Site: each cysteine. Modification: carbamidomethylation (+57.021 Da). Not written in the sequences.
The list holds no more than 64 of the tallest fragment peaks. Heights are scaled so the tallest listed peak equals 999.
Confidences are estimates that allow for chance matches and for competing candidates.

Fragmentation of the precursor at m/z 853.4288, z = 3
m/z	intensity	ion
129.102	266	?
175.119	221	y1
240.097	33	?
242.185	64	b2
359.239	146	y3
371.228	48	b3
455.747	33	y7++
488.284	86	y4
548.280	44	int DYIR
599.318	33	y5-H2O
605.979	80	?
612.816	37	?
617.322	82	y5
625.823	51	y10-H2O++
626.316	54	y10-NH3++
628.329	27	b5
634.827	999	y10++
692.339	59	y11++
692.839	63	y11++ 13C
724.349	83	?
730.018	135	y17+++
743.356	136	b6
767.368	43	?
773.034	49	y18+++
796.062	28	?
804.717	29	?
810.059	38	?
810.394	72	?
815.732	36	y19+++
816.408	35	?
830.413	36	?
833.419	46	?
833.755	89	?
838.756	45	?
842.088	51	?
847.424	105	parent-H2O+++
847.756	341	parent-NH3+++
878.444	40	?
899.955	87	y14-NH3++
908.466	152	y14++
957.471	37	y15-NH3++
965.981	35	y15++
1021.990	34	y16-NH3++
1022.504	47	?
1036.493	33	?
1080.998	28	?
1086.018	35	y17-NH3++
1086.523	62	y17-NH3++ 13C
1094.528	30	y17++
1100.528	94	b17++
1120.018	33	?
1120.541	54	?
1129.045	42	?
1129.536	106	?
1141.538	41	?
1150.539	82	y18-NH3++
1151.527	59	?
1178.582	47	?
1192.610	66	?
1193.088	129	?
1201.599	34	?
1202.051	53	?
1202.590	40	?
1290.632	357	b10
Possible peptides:
* IKEQEDYIRDWTAHREEIAR 0.99
Mods: none
Elemental formula: C111H172N34O36
Calculated monoisotopic mass: 2557.2673 Da
Intensity explained: 67%
Bonds covered: 12 of 19
Order not fixed by the main ion series: Q4-E5, Y7-R9, W11-A13, H14-R15, I18-A19

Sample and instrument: Taxonomy: Homo sapiens. Protein digestion was performed with trypsin. The data were collected using HCD fragmentation.